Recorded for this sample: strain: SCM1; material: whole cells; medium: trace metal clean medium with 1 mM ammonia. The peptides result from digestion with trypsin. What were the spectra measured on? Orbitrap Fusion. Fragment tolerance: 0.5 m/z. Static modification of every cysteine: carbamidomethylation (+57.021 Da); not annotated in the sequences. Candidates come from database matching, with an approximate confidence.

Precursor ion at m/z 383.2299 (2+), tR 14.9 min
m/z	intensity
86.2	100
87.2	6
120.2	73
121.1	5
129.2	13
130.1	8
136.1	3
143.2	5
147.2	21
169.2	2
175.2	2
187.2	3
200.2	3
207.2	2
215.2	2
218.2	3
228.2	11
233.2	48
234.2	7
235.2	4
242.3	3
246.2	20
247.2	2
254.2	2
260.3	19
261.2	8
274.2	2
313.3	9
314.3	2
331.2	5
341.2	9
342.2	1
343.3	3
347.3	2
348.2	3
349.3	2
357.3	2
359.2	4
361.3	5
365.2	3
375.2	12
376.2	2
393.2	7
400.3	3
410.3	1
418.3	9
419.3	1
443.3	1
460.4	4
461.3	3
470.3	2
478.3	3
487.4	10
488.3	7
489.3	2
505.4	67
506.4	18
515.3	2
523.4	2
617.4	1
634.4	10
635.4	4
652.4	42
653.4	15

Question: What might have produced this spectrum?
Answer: LFSGTIK, probability 99%

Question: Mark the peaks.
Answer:
- y1+, 147.2
- y2+, 260.3
- y3+, 361.3
- y4+, 418.3
- y5+, 505.4
- y6+, 652.4
- b2+, 261.2
- b3+, 348.2
- b5+, 506.4
- y1-H2O+, 129.2
- y2-H2O+, 242.3
- y3-H2O+, 343.3
- y4-H2O+, 400.3
- y5-H2O+, 487.4
- y6-H2O+, 634.4
- a2+, 233.2
- a5+, 478.3
- imm. F, 120.2
- y4+ isotope, 419.3
- y6+ isotope, 653.4

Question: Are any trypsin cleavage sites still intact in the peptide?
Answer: Missed cleavages: none.